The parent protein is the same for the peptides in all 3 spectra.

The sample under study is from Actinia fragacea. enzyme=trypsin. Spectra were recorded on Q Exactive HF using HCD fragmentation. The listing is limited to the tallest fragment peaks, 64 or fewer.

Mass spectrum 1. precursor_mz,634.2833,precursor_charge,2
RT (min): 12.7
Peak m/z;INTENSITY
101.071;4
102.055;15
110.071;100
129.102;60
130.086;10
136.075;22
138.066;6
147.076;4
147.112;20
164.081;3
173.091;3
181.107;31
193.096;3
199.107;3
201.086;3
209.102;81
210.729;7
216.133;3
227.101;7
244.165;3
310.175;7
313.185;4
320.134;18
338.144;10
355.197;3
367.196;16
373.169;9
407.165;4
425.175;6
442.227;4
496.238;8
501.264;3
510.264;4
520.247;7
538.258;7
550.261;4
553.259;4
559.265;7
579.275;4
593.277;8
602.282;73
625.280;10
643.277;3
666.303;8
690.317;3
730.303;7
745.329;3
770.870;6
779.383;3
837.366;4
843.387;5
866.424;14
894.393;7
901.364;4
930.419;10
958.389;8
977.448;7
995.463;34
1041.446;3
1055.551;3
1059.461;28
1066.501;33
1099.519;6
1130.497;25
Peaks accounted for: 102.055 [imm. E], 110.071 [imm. H], 129.102 [y1-18], 130.086 [y1-17], 136.075 [imm. Y], 147.112 [y1], 173.091 [int AE-28], 181.107 [a2], 201.086 [int AE], 209.102 [b2], 310.175 [y2], 320.134 [b3-18], 338.144 [b3], 367.196 [y3], 407.165 [b4-18], 425.175 [b4], 496.238 [y4], 510.264 [a5], 520.247 [b5-18], 538.258 [b5], 579.275 [y5-64], 602.282 [precursor-64^2+], 625.280 [precursor-18^2+], 643.277 [y5], 666.303 [y6-64], 730.303 [y6], 837.366 [b8-64], 843.387 [y7], 866.424 [y8-64], 894.393 [b9-64], 901.364 [b8], 930.419 [y8], 958.389 [b9], 995.463 [y9-64], 1041.446 [y9-18], 1059.461 [y9], 1066.501 [y10-64], 1130.497 [y10]
Proposed peptides:
1) HAESISM[Oxidation]EGYK (0.99)

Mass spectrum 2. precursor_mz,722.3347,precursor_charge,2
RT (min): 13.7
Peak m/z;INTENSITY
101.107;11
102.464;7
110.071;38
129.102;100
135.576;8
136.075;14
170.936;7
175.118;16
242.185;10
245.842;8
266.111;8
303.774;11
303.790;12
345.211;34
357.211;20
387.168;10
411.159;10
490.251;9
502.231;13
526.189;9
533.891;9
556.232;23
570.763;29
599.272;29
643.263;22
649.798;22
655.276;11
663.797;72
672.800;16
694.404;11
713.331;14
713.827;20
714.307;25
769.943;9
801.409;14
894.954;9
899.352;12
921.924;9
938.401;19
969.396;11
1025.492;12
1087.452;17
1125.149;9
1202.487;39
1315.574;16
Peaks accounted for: 101.107 [a1], 110.071 [imm. H], 242.185 [b2], 357.211 [b3], 411.159 [int ASHD], 556.232 [y5], 570.763 [b11^2+], 599.272 [b12^2+], 643.263 [y6], 655.276 [b13-17^2+], 663.797 [b13^2+], 713.331 [precursor-18^2+], 713.827 [precursor-17^2+], 714.307 [y7], 801.409 [b8], 1025.492 [b10], 1087.452 [y11], 1202.487 [y12], 1315.574 [y13]
Proposed peptides:
1) KLDSTNAASHDGEV (0.99)

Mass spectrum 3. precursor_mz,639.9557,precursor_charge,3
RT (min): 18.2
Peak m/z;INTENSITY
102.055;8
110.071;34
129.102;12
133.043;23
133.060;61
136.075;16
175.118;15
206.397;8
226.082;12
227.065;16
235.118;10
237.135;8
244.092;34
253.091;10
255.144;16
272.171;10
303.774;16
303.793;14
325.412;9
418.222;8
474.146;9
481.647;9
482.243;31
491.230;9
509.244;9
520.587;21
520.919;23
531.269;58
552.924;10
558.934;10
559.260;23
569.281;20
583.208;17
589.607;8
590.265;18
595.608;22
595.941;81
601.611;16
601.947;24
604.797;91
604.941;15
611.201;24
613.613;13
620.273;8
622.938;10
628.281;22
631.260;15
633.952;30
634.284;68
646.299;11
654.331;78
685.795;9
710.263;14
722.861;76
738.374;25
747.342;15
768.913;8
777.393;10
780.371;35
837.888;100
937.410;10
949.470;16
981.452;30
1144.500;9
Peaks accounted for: 110.071 [imm. H], 133.043 [imm. C(cam)], 175.118 [y1], 226.082 [b2-18], 227.065 [b2-17], 235.118 [int PH], 237.135 [int HV], 244.092 [b2], 253.091 [int DH], 255.144 [y2-17], 272.171 [y2], 474.146 [b4], 491.230 [y8^2+], 520.587 [y13^3+], 520.919 [y13^3+ isotope], 531.269 [y4], 569.281 [y9^2+], 583.208 [a5], 601.611 [y15^3+], 601.947 [y15^3+ isotope], 604.797 [y10^2+], 611.201 [b5], 628.281 [y5-18], 633.952 [precursor-18^3+], 634.284 [precursor-17^3+], 646.299 [y5], 654.331 [y11^2+], 722.861 [y12^2+], 747.342 [y6], 780.371 [y13^2+], 837.888 [y14^2+], 937.410 [b8], 981.452 [y8]
Proposed peptides:
1) DQDDHVARPHTDVC[Carbamidomethyl]PR (0.99)

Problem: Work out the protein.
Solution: Cysteine and glycine-rich protein 1-like (LOC116306377, A0A6P8IYN5, Actinia tenebrosa).

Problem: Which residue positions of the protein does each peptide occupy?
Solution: DQDDHVARPHTDVCPR (3-18), KLDSTNAASHDGEV (49-62), HAESISMEGYK (158-168).

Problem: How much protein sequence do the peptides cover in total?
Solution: They cover 41 of 223 residues (18%).